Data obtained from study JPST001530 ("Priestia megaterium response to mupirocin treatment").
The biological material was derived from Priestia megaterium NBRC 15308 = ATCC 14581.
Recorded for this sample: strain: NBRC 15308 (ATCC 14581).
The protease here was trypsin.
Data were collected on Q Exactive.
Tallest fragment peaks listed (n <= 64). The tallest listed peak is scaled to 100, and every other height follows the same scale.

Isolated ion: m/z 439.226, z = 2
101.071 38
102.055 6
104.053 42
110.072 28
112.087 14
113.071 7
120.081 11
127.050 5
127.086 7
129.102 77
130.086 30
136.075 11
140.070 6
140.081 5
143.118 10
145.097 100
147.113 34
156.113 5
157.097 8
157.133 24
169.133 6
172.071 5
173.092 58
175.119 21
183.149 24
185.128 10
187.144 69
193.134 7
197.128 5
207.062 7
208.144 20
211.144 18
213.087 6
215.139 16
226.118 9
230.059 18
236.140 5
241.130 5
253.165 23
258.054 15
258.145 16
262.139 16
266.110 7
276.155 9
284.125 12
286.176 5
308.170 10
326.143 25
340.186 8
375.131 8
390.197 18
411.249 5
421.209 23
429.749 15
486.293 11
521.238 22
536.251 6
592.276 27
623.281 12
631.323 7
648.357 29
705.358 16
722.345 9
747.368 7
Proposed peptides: {"TALAMGADK": 0.99}
Modifications: none; Bonds covered: 6 of 8; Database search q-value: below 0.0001; Organism: Priestia megaterium; Observed mass: 876.437 Da
What each peak is:
101.071 38 unknown
102.055 6 unknown
104.053 42 Imm-M
110.072 28 unknown
112.087 14 unknown
113.071 7 unknown
120.081 11 unknown
127.050 5 unknown
127.086 7 unknown
129.102 77 y1-18
130.086 30 y1-17
136.075 11 unknown
140.070 6 unknown
140.081 5 unknown
143.118 10 unknown
145.097 100 a2
147.113 34 y1
156.113 5 unknown
157.097 8 unknown
157.133 24 unknown
169.133 6 unknown
172.071 5 unknown
173.092 58 b2
175.119 21 unknown
183.149 24 unknown
185.128 10 unknown
187.144 69 unknown
193.134 7 unknown
197.128 5 unknown
207.062 7 unknown
208.144 20 unknown
211.144 18 unknown
213.087 6 unknown
215.139 16 unknown
226.118 9 unknown
230.059 18 unknown
236.140 5 unknown
241.130 5 unknown
253.165 23 unknown
258.054 15 unknown
258.145 16 unknown
262.139 16 y2
266.110 7 unknown
276.155 9 unknown
284.125 12 unknown
286.176 5 b3
308.170 10 unknown
326.143 25 unknown
340.186 8 unknown
375.131 8 int(MGAD)
390.197 18 y4
411.249 5 unknown
421.209 23 unknown
429.749 15 unknown
486.293 11 unknown
521.238 22 y5
536.251 6 unknown
592.276 27 y6
623.281 12 unknown
631.323 7 unknown
648.357 29 unknown
705.358 16 y7
722.345 9 unknown
747.368 7 unknown